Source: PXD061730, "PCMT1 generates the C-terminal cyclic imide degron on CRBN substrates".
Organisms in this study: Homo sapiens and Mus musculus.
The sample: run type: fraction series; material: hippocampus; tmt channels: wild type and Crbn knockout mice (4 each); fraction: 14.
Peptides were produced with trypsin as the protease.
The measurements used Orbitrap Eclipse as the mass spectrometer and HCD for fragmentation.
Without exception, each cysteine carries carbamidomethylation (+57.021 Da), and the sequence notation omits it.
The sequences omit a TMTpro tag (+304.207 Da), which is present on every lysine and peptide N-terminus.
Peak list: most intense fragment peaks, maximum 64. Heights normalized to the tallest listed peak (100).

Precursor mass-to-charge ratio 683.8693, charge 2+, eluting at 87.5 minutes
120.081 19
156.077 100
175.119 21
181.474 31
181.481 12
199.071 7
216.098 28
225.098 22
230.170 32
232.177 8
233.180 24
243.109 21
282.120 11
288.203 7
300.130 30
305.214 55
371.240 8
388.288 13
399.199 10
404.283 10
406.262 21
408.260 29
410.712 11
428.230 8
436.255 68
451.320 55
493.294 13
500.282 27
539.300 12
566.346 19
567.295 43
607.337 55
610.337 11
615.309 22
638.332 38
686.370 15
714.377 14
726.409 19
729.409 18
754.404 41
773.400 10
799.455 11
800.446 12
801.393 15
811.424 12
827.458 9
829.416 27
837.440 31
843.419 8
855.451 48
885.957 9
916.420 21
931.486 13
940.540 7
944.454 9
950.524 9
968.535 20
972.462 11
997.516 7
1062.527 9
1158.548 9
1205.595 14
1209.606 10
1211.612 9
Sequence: TSNFTLVGSH, confident, 99%
PTMs: only the fixed ones; Elemental formula: C54[13C]7H96N14[15N]2O19; Theoretical neutral mass: 1365.7213 Da; Precursor mass error: +2.0 ppm; Intensity explained: 41%; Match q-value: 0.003; Source protein: Anillin (Anln, Q8K298); Precursor neutral mass: 1365.724 Da; Cleavage: one end was not made by the enzyme; Order not fixed by the main ion series: none
Ions assigned: imm(F) 120.081 | y1 156.077 | y2-18 225.098 | y2 243.109 | y3-18 282.120 | y3 300.130 | cleaved tag 305.214 | y4 399.199 | b1 406.262 | b2 493.294 | b3 607.337 | a4 726.409 | b4 754.404 | a5 827.458 | b5-18 837.440 | b5 855.451 | a6 940.540 | y9-17 944.454 | b6-18 950.524 | b6 968.535